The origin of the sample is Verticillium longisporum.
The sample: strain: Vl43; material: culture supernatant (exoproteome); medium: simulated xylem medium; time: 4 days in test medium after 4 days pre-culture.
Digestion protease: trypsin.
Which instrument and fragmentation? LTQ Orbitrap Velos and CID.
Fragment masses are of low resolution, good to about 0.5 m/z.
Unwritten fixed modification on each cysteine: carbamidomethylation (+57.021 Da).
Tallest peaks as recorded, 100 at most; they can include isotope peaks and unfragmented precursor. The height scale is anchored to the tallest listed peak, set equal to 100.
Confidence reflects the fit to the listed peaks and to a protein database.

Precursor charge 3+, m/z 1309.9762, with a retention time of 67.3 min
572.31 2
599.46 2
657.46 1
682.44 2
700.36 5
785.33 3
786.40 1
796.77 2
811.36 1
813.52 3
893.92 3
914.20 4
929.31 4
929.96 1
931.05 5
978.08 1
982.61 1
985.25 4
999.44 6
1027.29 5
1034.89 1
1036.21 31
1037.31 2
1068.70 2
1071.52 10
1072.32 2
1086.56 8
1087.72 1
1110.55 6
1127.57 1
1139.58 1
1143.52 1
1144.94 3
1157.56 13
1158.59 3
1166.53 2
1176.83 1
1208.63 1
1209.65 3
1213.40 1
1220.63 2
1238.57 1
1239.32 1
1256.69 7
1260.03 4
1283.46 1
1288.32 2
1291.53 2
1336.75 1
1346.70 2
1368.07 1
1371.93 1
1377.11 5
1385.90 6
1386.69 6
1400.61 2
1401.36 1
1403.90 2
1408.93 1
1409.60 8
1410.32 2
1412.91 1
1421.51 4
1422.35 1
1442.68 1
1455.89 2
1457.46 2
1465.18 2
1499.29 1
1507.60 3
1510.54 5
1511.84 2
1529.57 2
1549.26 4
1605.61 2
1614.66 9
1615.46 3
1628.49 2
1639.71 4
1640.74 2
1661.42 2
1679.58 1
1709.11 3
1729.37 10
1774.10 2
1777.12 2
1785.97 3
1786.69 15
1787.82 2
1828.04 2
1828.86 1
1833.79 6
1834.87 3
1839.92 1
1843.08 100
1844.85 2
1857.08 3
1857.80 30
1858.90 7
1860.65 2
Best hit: [Gln->pyro-Glu]-QASEICGGKPVWLTEFAPLSEDDSAVASWIQTNIPK
Estimated probability: 99%
Modified residues: cyclisation to pyroglutamate on the N-terminus; Molecular formula: C176H267N43O57S; Share of listed intensity explained: 73%; Bond coverage: 16 of 35; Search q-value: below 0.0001; Order not fixed by the main ion series: Q1-K9, P10-V11, W12-L13, P18-L19, S20-A25, Q31-T32, N33-I34, P35-K36
Peak annotations: 1843.08 (b34++) | 1036.21 (y19++) | 1857.80 (b17+) | 1786.69 (b16+) | 1157.56 (y10+) | 1729.37 (b32++) | 1071.52 (y20++) | 1614.66 (b30++) | 1409.60 (b13+ or y25++) | 1086.56 (y9+) | 1256.69 (y11+) | 1858.90 (b17+ 13C) | 999.44 (y8+) | 1110.55 (b11+) | 1833.79 (b34-H2O++) | 931.05 (y17++) | 1377.11 (b26-H2O++) | 1510.54 (b14+) | 700.36 (y6+) | 1639.71 (b15+) | 1549.26 (b29-H2O++) | 914.20 (b9+) | 1260.03 (y23++) | 1421.51 (b27++) | 1144.94 (y21++) | 813.52 (y7+) | 1209.65 (y22++) | 1507.60 (y27++) | 1158.59 (y10+ 13C) | 893.92 (b16++) | 1787.82 (b16+ 13C) | 1400.61 (y25-H2O++) | 1465.18 (b28++) | 1640.74 (b15+ 13C) | 1087.72 (y9+ 13C)